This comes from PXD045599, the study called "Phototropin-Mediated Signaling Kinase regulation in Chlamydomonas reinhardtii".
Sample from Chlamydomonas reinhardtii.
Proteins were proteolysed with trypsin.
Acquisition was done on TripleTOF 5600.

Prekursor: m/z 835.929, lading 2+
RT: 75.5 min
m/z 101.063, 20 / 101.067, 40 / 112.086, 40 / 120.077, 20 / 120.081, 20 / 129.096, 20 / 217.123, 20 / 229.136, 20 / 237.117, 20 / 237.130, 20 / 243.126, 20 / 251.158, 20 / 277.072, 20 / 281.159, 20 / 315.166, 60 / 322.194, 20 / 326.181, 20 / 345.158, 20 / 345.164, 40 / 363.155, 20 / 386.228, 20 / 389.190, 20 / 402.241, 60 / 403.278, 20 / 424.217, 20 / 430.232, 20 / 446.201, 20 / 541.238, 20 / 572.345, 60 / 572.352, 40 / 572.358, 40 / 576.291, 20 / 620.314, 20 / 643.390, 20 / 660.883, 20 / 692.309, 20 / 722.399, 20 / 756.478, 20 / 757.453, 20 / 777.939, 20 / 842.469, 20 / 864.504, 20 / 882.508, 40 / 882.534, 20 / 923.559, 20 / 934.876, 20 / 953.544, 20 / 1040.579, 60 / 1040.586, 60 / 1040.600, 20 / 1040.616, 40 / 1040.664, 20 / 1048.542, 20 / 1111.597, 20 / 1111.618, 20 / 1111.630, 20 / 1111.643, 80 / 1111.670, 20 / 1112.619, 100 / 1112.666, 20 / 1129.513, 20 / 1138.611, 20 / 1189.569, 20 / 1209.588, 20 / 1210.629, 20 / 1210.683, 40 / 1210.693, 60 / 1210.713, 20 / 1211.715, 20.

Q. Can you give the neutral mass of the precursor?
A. 1669.843 Da [(m/z − 1.00728) × 2].

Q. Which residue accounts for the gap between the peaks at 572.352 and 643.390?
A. gap=71.038; residue=alanine (A); residue mass=71.037

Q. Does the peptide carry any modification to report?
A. Yes, the peptide is modified: phosphorylation on S9.

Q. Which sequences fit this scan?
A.
- FSQVASAGS[Phospho]LAGLGLGR	high, 98%

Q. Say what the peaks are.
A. 402.241 is y4, 572.352 is y6, 643.390 is y7, 756.478 is y8, 1209.588 is y13, 620.314 is b6, 882.508 is y10-H3PO4, 953.544 is y11-H3PO4, 1040.586 is y12-H3PO4, 1111.618 is y13-H3PO4, 1210.693 is y14-H3PO4, 345.158 is b3-H2O, 315.166 is int SQV, 112.086 is immonium R-NH3, 120.081 is immonium F

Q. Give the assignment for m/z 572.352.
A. The peak at m/z 572.352 is assigned to y6, which represents the last 6 residues (GLGLGR), charge 1+.

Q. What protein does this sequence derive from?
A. Pyruvate kinase (CHLRE_06g280950v5, A0A2K3DPM5), residues 489 to 505.

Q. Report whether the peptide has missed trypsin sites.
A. No.